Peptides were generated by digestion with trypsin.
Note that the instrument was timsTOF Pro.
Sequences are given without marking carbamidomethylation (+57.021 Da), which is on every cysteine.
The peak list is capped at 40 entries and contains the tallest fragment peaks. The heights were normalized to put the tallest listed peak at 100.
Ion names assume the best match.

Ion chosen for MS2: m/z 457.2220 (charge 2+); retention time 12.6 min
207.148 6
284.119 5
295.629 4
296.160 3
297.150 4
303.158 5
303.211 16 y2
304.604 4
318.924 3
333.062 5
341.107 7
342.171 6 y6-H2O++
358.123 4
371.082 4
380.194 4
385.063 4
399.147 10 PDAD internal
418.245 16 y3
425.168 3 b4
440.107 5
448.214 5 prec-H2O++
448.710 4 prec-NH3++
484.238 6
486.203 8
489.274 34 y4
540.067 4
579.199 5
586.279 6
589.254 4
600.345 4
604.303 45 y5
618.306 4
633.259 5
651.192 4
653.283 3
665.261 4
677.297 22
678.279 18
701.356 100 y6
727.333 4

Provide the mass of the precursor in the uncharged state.
It is 912.429 Da, since (m/z − 1.00728) × 2 gives that value.

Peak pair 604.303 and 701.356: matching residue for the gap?
Measured gap 97.053 versus residue mass 97.053: a match to proline (P).

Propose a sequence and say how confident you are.
(pyro)-QTPDADKR [99%]

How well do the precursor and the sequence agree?
The error is -0.7 ppm relative to the theoretical m/z of 457.2223.